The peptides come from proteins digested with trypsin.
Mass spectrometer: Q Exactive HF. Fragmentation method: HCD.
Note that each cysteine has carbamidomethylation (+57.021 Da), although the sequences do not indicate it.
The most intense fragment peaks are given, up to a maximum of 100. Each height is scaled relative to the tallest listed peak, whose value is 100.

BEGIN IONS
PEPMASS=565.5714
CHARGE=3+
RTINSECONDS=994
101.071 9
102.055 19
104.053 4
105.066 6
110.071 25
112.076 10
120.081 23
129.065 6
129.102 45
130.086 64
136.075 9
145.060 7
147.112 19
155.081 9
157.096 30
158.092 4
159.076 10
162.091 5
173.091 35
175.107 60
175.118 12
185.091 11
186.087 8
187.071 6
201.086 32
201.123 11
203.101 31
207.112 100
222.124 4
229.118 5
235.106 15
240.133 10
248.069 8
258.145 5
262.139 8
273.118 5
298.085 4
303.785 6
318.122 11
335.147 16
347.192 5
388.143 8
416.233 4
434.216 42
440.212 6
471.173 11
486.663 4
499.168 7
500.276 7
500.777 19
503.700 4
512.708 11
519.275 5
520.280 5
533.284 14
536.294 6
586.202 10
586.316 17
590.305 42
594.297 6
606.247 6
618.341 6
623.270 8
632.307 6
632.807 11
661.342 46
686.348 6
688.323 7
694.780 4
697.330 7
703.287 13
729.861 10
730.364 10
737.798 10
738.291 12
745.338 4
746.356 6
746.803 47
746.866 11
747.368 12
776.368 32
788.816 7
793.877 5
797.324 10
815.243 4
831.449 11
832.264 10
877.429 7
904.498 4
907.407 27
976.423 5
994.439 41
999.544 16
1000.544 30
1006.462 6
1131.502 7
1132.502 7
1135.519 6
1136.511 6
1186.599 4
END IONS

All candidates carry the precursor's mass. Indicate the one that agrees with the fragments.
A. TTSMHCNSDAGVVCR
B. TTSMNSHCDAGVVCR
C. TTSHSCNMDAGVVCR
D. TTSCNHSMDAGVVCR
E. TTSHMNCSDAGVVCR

D (TTSCNHSMDAGVVCR).

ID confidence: almost certain, 99%
Ion assignments:
  175.118 y1
  335.147 y2
  434.216 y3
  533.284 y4
  590.305 y5
  661.342 y6
  776.368 y7
  907.407 y8
  994.439 y9
  1131.502 y10
  623.270 y11++
  703.287 y12++
  746.803 y13++
  797.324 y14++
  203.101 b2
  158.092 y1-NH3
  318.122 y2-NH3
  976.423 y9-H2O
  694.780 y12-NH3++
  737.798 y13-H2O++
  738.291 y13-NH3++
  788.816 y14-NH3++
  185.091 b2-H2O
  175.107 a2
  262.139 a3
  499.168 internal SCNH
  104.053 immonium M
  110.071 immonium H
  1132.502 y10 13C